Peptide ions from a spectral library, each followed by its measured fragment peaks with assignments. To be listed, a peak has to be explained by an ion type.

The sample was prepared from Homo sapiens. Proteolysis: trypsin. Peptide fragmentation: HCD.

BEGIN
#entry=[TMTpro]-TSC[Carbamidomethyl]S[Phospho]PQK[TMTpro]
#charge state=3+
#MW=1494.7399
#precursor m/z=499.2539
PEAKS
451.3181 ; intensité 1000 (y1)
493.2920 ; intensité 799 (b2)
562.3497 ; intensité 632 (y2-NH3)
406.2606 ; intensité 526 (b1)
579.3765 ; intensité 503 (y2)
475.2815 ; intensité 216 (b2-H2O)
305.2130 ; intensité 204 (tag ion)
722.3434 ; intensité 178 (b4-H3PO4)
465.2972 ; intensité 141 (a2)
338.7186 ; intensité 134 (y3^2)
378.2656 ; intensité 64 (a1)
561.3687 ; intensité 61 (y2-H2O)
330.2056 ; intensité 58 (y3-NH3^2)
226.1180 ; intensité 46 (int PQ)
676.4307 ; intensité 37 (y3)
653.3235 ; intensité 35 (b3)
625.3282 ; intensité 34 (a3)
END
Reliability: confident, 99%

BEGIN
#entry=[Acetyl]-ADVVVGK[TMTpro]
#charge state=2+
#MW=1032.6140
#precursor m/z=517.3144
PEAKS
328.1494 ; intensité 1000 (b3)
508.3395 ; intensité 948 (y2)
607.4078 ; intensité 832 (y3)
300.1546 ; intensité 521 (a3)
229.0813 ; intensité 423 (b2)
706.4758 ; intensité 268 (y4)
451.3183 ; intensité 254 (y1)
427.2173 ; intensité 204 (b4)
187.1072 ; intensité 156 (int DV-CO)
305.2136 ; intensité 97 (tag ion)
171.1488 ; intensité 85 (int VV-CO)
215.1022 ; intensité 36 (int DV)
199.1436 ; intensité 35 (int VV)
589.3976 ; intensité 14 (y3-H2O)
314.1701 ; intensité 13 (int DVV)
490.3298 ; intensité 13 (y2-H2O)
END
Reliability: confident, 99%